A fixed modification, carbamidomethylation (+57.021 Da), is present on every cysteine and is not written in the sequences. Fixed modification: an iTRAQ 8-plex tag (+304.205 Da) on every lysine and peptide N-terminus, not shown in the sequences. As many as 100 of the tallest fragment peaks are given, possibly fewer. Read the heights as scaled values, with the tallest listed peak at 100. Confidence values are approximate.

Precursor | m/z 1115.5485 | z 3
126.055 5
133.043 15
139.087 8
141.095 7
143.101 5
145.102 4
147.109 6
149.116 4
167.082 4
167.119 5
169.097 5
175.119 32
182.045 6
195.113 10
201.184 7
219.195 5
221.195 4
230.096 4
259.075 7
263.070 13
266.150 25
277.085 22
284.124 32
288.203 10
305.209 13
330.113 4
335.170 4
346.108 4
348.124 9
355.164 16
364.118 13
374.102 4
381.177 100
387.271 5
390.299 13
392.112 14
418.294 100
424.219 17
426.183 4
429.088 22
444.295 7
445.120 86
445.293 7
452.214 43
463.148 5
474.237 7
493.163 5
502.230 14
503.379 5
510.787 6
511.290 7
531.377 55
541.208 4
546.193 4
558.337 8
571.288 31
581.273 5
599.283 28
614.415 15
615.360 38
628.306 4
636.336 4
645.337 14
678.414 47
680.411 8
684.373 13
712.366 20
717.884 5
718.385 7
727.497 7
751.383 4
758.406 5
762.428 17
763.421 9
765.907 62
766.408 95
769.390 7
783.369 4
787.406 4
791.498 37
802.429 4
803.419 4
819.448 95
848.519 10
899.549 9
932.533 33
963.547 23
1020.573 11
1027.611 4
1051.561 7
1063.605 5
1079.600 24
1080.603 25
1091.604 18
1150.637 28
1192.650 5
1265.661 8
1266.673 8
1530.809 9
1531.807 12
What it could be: {"IIM[Oxidation]IGDGATDM[Oxidation]EACPPADAFIGFGGNVIR": "very high, 99%"}
Modifications: oxidation on M3 and oxidation on M11 | Mass error: +1.3 ppm | Matched intensity: 77% | Backbone bonds with an ion: 21 of 28 | Protein match: Phosphoserine phosphatase (Psph, Q5M819) | Observed mass: 3343.624 Da | Residues the ladder does not order: D10-C14, P15-A17, G25-N26
Fragment annotation:
381.177	int. PPAD
418.294	b1
819.448	y8
766.408	y15^2+i
765.907	y15^2
531.377	b2
678.414	b3
452.214	int. PPADA
615.360	y6
791.498	b4
932.533	y9
284.124	int. PAD
175.119	y1
1150.637	y11
599.283	int. PPADAF
1080.603	y10+i
266.150	int. PPA
1079.600	y10
963.547	b6
277.085	int. M[Oxidation]E
1091.604	b8
762.428	y7
355.164	int. PADA
133.043	imm. C(cam)
614.415	b3-64
502.230	int. PADAF
392.112	int. DM[Oxidation]E
305.209	intact tag
263.070	int. DM[Oxidation]
390.299	a1
364.118	int. TDM[Oxidation]
1531.807	y15+i
1020.573	b7
848.519	b5
195.113	int. PP
288.203	y2
899.549	b6-64
348.124	int. M[Oxidation]EA
763.421	y7+i
1530.809	y15
1266.673	y12+i
1265.661	y12
558.337	y5
727.497	b4-64
259.075	int. M[Oxidation]E-18
493.163	int. TDM[Oxidation]E
169.097	int. PA
503.379	a2
167.119	int. PP-28
387.271	y3
463.148	int. DM[Oxidation]EA
1192.650	b9
1063.605	a8
1027.611	b8-64
374.102	int. DM[Oxidation]E-18
426.183	int. ACPP
346.108	int. TDM[Oxidation]-18
802.429	y8-17
330.113	int. M[Oxidation]EA-18

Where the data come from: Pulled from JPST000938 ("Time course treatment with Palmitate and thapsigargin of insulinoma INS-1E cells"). Sampled organism(s): Rattus rattus. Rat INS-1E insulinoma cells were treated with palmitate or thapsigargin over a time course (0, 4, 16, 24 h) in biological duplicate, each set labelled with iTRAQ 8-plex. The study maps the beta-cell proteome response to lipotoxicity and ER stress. The sample: material: INS-1E insulinoma cells; strain: INS-1E. Digestion protease: trypsin. Instrument used: LTQ Orbitrap Velos. Fragmentation used: HCD.